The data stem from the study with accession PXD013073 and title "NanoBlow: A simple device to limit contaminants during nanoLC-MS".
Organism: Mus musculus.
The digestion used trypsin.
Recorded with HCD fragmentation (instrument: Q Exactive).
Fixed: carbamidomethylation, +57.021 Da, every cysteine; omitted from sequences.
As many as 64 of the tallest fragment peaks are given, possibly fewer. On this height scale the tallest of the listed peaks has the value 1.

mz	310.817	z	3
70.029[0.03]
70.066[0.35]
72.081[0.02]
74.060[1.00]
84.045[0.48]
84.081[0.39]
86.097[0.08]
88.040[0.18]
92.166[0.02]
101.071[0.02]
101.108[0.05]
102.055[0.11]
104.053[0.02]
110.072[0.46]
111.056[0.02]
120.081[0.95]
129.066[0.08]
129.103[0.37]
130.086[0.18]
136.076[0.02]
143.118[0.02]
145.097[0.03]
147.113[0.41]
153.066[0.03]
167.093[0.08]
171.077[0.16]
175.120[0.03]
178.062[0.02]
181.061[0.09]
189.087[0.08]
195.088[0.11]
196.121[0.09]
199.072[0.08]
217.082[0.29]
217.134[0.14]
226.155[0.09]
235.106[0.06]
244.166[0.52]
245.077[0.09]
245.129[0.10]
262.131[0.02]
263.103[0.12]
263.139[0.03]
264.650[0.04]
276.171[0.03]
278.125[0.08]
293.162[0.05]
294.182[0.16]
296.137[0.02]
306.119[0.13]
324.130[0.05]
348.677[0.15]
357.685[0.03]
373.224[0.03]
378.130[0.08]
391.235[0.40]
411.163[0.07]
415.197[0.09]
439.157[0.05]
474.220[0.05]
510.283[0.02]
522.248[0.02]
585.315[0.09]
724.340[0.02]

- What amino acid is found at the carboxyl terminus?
  Lysine, written K.

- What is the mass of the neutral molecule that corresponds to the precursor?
  The calculation (m/z − 1.00728) × 3 returns 929.429 Da.

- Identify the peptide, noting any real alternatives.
  TDEGHPFK
Probability correct: 0.95

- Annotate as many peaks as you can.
  P immonium (70.066), y1^2+ (74.060), E-18 immonium (84.045), K-17 immonium (84.081), D immonium (88.040), K immonium (101.108), E immonium (102.055), H immonium (110.072), F immonium (120.081), y1-18 (129.103), y1-17 (130.086), y1 (147.113), internal GH-28 (167.093), a2 (189.087), internal GH (195.088), y3^2+ (196.121), b2-18 (199.072), b2 (217.082), internal PF-28 (217.134), internal DE (245.077), internal PF (245.129), y4^2+ (264.650), y2-18 (276.171), y5^2+ (293.162), y2 (294.182), internal EGH-18 (306.119), internal EGH (324.130), y6-18^2+ (348.677), y6^2+ (357.685), y3-18 (373.224), y3 (391.235), y7^2+ (415.197), internal DEGH (439.157), y4-18 (510.283), y5 (585.315)

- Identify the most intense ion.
  The peak at m/z 74.060 is assigned to y1^2+, which represents the last residue (K), charge 2+.

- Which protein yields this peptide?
  Reticulon-1 (Rtn1, Q8K0T0), residues 655 to 662.

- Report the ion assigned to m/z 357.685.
  That's y6^2+ at m/z 357.685, in other words the last 6 residues (EGHPFK), charge 2+.

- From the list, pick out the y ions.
  y1, y2, y3, y4, y5, y6 and y7.